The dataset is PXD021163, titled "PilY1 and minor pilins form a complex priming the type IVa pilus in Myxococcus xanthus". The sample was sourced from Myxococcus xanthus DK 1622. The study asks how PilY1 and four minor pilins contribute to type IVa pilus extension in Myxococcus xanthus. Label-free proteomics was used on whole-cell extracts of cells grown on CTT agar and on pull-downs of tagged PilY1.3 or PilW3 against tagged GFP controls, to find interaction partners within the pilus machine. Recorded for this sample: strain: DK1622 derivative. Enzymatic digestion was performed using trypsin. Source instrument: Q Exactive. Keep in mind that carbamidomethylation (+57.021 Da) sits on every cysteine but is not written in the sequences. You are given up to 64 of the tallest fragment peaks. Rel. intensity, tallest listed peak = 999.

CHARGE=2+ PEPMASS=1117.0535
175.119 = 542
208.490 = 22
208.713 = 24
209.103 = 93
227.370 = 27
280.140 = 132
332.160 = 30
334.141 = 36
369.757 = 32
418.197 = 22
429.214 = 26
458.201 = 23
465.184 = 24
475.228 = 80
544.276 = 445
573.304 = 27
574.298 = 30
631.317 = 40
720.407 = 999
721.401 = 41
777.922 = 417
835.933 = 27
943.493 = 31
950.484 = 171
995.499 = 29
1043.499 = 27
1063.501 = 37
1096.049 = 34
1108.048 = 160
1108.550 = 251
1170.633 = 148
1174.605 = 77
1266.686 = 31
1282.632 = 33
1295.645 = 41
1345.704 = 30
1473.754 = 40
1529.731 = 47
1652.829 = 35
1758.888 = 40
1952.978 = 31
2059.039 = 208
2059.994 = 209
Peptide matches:
  FGEMVDDLRGGLAQLGVGAGDR (confidence 0.99)
Theoretical neutral mass: 2232.0957 Da
Precursor error: -1.5 ppm
Bond coverage: 11 of 21
Protein match: Long-chain-fatty-acid--CoA ligase (MXAN_2536, Q1D9B8)
Protein positions: 42-63
Organism: Myxococcus xanthus
Measured neutral mass: 2232.092 Da
Fragment ions:
- 175.119: y1
- 334.141: b3
- 418.197: y4
- 458.201: y5-17
- 465.184: b4
- 475.228: y5
- 574.298: y6
- 631.317: y7
- 720.407: y15^2
- 777.922: y16^2
- 943.493: y10
- 950.484: y19^2
- 1063.501: b9
- 1108.048: parent-18^2
- 1108.550: parent-17^2
- 1170.633: y13
- 1652.829: y17-17
- 1758.888: b17